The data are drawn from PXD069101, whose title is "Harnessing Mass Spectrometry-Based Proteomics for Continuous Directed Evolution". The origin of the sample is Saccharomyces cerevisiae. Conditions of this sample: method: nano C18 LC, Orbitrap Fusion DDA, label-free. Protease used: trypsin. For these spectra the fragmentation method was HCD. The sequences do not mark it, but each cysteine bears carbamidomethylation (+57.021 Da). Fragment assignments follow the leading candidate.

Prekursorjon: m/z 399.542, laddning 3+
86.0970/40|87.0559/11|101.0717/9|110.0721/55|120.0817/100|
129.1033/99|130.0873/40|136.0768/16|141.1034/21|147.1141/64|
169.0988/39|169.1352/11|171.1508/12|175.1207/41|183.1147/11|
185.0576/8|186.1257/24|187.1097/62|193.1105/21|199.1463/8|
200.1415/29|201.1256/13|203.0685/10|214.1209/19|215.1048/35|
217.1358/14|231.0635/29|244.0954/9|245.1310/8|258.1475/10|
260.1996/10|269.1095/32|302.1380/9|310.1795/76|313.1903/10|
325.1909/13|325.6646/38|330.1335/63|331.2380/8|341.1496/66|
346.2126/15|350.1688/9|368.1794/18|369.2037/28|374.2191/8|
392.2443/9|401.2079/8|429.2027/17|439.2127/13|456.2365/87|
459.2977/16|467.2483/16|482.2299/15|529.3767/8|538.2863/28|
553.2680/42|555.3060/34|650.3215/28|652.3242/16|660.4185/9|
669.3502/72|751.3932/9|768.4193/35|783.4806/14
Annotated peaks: {"y1": 175.1207, "y3": 369.2037, "y4": 456.2365, "y5": 555.3060, "y6": 669.3502, "y7": 768.4193, "b2": 215.1048, "b3": 330.1335, "b4": 429.2027, "y4-17": 439.2127, "y6-17": 652.3242, "y7-17": 751.3932, "a2": 187.1097, "a3": 302.1380, "a4": 401.2079, "int(VVN)": 313.1903, "imm. N": 87.0559, "imm. H": 110.0721}
Rank 1: VDDVVNVSGHR
Estimated confidence: firm
Alternative assignments: none close
PTMs: none; Chemical formula: C49H81N17O18; Calculated monoisotopic mass: 1195.5945 Da; Explained intensity: 35%; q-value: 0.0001; Residues the ladder does not order: V1-D2, G9-H10